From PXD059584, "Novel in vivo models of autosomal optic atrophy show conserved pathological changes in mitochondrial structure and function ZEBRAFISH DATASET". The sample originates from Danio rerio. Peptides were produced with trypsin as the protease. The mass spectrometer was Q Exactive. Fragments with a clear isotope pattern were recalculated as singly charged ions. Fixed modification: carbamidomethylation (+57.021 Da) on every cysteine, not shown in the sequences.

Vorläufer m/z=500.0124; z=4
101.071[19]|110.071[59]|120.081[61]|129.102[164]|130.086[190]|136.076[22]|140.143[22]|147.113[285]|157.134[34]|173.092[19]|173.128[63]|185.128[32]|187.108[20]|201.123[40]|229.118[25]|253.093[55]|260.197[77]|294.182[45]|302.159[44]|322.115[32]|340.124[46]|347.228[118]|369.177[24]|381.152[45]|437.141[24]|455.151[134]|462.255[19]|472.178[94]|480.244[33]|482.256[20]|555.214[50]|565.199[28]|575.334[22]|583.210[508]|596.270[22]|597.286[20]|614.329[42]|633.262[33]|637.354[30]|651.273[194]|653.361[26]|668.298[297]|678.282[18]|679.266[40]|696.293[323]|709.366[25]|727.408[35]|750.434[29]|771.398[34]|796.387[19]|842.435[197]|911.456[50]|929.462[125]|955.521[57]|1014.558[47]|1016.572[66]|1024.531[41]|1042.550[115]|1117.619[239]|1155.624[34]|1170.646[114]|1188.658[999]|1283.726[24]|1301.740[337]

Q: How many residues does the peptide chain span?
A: Residues: 18.

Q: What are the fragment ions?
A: 101.07 (Imm-Q), 110.07 (Imm-H), 129.10 (y1-H2O), 130.09 (y1-NH3), 147.11 (y1), 157.13 (internal IA-CO), 173.09 (internal AT), 173.13 (internal SL-CO), 185.13 (internal IA), 201.12 (internal SL), 229.12 (internal DL), 253.09 (internal DH), 260.20 (y2), 322.12 (b3-H2O), 340.12 (b3), 347.23 (y3), 381.15 (internal HDQ), 437.14 (b4-H2O), 455.15 (b4), 462.26 (y4), 555.21 (a5), 565.20 (b5-H2O), 575.33 (y5), 583.21 (b5), 668.30 (a6), 678.28 (b6-H2O), 679.27 (b6-NH3), 696.29 (b6), 1016.57 (y9), 1117.62 (y10), 1170.65 (y11-H2O), 1188.66 (y11), 1283.73 (y12-H2O), 1301.74 (y12)

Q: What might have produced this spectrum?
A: SDHDQIIATLRGDLDSLK, 0.99

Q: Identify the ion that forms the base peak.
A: Assignment for m/z 1188.658: y11, i.e. the last 11 residues (ATLRGDLDSLK), charge 1+.

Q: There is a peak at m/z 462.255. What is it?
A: The peak at m/z 462.255 comes from y4, that is, the last 4 residues (DSLK), charge 1+.

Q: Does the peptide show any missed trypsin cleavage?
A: 1 found, after R11.